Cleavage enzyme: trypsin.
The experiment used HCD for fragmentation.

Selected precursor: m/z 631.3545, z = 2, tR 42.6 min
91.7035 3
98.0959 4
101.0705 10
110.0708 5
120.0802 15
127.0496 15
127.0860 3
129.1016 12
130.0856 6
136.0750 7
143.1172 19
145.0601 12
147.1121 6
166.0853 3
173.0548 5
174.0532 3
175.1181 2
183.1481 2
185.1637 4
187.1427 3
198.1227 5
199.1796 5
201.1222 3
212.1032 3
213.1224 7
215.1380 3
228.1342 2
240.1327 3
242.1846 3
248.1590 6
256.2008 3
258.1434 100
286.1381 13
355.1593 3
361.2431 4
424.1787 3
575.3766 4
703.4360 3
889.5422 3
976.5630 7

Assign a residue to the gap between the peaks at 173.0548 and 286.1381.
Gap: 113.0833 | Match: leucine or isoleucine (L/I) | Residue mass: 113.0841

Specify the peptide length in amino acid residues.
11 amino acid residues.

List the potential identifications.
#1 (+57.02)-DLSSVQTLLTK [85%]

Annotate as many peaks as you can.
101.0705: immonium Q | 129.1016: y1-H2O | 130.0856: y1-NH3 | 145.0601: a1 | 147.1121: y1 | 173.0548: b1 | 187.1427: int. TL-CO | 201.1222: int. LS | 215.1380: int. TL | 228.1342: int. VQ | 248.1590: y2 | 258.1434: a2 | 286.1381: b2 | 355.1593: b3-H2O | 361.2431: y3 | 575.3766: y5 | 703.4360: y6 | 976.5630: y9

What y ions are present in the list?
y1, y2, y3, y5, y6 and y9.